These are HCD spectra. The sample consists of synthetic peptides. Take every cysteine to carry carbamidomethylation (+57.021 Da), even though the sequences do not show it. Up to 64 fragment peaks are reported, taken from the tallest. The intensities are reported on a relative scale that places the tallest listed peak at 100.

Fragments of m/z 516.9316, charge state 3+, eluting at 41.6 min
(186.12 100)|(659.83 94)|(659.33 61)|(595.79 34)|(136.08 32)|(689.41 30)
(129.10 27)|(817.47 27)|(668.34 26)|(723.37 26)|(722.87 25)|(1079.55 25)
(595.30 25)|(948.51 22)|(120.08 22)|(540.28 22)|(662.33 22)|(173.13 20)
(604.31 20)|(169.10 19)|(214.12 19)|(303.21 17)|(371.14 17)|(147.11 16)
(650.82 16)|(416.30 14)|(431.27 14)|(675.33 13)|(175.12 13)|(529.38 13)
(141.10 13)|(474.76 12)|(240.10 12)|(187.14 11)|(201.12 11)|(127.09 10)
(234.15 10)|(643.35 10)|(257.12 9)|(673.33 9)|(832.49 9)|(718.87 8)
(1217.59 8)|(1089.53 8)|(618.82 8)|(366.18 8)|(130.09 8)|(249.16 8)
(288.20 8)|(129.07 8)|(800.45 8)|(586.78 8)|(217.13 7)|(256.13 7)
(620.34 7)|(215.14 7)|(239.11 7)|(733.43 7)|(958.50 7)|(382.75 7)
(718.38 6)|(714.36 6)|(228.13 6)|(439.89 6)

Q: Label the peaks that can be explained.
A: 147.11 y1+, 303.21 y2+, 416.30 y3+, 529.38 y4+, 689.41 y5+, 817.47 y6+, 948.51 y7+, 474.76 y7++, 1079.55 y8+, 540.28 y8++, 604.31 y9++, 668.34 y10++, 214.12 b2+, 129.10 y1-H2O+, 130.09 y1-NH3+, 800.45 y6-NH3+, 595.79 y9-NH3++, 659.83 y10-NH3++, 186.12 a2+, 228.13 VQ internal, 257.12 QQ internal

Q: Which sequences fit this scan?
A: NVQQMMQCLIRK [99%]

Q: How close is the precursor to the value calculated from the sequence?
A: Since the calculated m/z is 516.9318, the error works out to -0.3 ppm.

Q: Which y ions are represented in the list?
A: y1, y2, y3, y4, y5, y6, y7, y8, y9 and y10.

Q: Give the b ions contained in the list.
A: b2.